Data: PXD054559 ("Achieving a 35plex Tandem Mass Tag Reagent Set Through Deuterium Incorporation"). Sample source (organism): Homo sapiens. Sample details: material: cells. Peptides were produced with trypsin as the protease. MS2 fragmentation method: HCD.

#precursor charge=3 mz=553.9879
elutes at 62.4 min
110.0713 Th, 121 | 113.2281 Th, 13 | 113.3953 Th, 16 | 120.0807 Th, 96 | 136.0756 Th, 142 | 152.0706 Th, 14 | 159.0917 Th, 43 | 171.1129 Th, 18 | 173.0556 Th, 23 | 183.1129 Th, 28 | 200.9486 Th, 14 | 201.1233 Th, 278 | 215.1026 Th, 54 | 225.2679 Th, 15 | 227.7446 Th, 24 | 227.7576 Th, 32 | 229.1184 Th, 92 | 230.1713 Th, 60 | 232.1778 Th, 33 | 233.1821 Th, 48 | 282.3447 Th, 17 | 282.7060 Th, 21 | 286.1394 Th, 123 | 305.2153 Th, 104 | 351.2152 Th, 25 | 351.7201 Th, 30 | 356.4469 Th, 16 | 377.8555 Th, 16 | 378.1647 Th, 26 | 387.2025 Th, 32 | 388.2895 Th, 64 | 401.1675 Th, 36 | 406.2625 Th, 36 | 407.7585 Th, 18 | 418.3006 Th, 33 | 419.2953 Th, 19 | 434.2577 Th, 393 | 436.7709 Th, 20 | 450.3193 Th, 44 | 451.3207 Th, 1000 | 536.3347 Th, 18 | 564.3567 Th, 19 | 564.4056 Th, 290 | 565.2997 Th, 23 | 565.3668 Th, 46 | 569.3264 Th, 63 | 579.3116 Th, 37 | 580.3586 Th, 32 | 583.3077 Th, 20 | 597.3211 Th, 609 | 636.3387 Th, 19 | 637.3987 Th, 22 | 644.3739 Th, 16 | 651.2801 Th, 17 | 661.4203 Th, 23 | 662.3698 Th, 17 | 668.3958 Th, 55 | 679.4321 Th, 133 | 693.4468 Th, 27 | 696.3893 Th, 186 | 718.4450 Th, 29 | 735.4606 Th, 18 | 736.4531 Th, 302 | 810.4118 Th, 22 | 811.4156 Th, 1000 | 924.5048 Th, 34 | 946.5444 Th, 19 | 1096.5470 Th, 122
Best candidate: (tmtpro)-EYVDLGDLK(tmtpro)
Confidence: confident, 99%
Modified residues: a TMTpro tag on the N-terminus and a TMTpro tag on K9 | Formula: C63[13C]14H124N12[15N]4O23 | Calculated mass: 1658.9376 Da | Precursor error: +2.5 ppm | Matched intensity: 81% | Bond coverage: 8 of 8 | Taxon: Homo sapiens | Specificity: one end was not made by the enzyme
Peak labels:
136.0756,immonium Y
171.1129,LG internal
173.0556,GD internal
201.1233,DL-CO internal
215.1026,VD internal
229.1184,DL internal
282.7060,y2(2+)
286.1394,DLG internal
305.2153,intact tag
378.1647,YVD internal
401.1675,DLGD internal
406.2625,a1
434.2577,b1
451.3207,y1
564.4056,y2
569.3264,a2
579.3116,b2-H2O
597.3211,b2
661.4203,y3-H2O
668.3958,a3
679.4321,y3
696.3893,b3
718.4450,y4-H2O
736.4531,y4
811.4156,b4
924.5048,b5
1096.5470,b7